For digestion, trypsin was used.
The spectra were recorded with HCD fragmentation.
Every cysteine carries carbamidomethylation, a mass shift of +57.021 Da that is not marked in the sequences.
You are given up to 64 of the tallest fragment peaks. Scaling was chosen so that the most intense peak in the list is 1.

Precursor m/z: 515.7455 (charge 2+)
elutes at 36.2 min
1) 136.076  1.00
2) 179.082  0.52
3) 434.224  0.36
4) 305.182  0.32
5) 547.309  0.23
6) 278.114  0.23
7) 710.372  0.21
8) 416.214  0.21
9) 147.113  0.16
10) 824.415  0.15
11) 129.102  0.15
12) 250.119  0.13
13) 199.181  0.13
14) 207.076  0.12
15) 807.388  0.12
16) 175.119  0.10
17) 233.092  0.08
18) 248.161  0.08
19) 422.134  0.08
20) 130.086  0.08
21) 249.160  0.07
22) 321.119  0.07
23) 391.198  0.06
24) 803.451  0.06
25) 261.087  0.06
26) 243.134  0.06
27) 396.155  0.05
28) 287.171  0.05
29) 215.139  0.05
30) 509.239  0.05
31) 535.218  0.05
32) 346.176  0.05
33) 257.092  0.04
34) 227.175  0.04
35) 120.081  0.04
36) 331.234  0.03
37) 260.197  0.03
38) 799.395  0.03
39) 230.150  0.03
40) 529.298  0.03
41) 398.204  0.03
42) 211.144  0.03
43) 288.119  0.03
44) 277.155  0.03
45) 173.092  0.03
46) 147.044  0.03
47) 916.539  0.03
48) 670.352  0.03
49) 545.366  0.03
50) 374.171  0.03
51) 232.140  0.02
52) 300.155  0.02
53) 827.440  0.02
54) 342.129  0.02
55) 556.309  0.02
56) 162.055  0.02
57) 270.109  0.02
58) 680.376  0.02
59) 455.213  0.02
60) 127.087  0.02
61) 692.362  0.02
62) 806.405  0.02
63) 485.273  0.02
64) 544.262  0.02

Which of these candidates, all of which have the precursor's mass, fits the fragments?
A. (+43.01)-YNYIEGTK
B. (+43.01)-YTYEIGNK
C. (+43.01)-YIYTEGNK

Answer A: (+43.01)-YNYIEGTK.

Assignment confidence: secure
Ions assigned: immonium Y at 136.076, a1 at 179.082, y4 at 434.224, y3 at 305.182, y5 at 547.309, internal NY at 278.114, y6 at 710.372, y4-H2O at 416.214, y1 at 147.113, y7 at 824.415, y1-H2O at 129.102, internal NY-CO at 250.119, b1 at 207.076, y7-NH3 at 807.388, y2 at 248.161, y1-NH3 at 130.086, internal YI-CO at 249.160, b2 at 321.119, internal NYI at 391.198, internal IE at 243.134, y3-H2O at 287.171, internal IE-CO at 215.139, y2-H2O at 230.150, y5-H2O at 529.298, internal EGT at 288.119, internal YI at 277.155, internal IEG at 300.155, internal EGT-H2O at 270.109, y6-H2O at 692.362, y7-H2O at 806.405